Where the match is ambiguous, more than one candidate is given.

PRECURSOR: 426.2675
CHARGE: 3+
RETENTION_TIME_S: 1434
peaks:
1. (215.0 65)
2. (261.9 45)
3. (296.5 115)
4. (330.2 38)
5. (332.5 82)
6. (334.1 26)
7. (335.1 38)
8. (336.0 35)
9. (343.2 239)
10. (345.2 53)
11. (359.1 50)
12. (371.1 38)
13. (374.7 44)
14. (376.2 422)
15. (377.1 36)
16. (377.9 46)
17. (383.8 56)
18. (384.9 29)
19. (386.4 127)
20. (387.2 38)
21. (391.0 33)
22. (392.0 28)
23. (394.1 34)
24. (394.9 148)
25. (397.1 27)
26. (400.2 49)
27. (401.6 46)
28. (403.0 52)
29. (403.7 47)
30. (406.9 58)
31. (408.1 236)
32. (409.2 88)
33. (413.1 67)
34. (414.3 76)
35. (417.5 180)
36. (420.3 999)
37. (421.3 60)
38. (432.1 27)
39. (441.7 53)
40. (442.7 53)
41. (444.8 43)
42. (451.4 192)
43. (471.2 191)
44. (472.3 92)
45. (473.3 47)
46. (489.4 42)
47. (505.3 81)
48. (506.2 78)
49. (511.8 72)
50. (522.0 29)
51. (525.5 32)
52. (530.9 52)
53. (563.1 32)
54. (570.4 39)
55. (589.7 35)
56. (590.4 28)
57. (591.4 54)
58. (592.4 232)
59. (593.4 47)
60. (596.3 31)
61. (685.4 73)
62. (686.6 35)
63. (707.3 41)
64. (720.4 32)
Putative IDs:
#1 IK(tmt)VDSEK(tmt) | 0.95
Molecular formula: C51[13C]8H103N11[15N]2O17; Calculated monoisotopic mass: 1275.7804 Da; Mass error: +0.2 ppm; Matched intensity: 49%; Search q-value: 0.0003; Protein's organism: Homo sapiens; Observed mass: 1275.781 Da; Order not shown by the fragments: I1-K2
Ion assignments:
y1	376.2
y2	505.3
y3	592.4
y4	707.3
b2	471.2
b3	570.4
b4	685.4
b4^2+	343.2
b6^2+	451.4
y5-H2O^2+	394.9
parent-H2O^3+	420.3
y1 13C	377.1
y3 13C	593.4
b4 13C	686.6

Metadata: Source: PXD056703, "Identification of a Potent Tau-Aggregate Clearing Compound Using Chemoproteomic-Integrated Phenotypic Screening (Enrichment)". Biological source: Homo sapiens. Experimental condition: strain: SH-SY5Y; material: cell lysate; extract: streptavidin enrichment of probe-labelled proteins. Protein digestion was performed with trypsin. The peptide ions were fragmented by CID; the mass spectrometer was Orbitrap Fusion Lumos. MS2 resolution: low (0.5 m/z tolerance).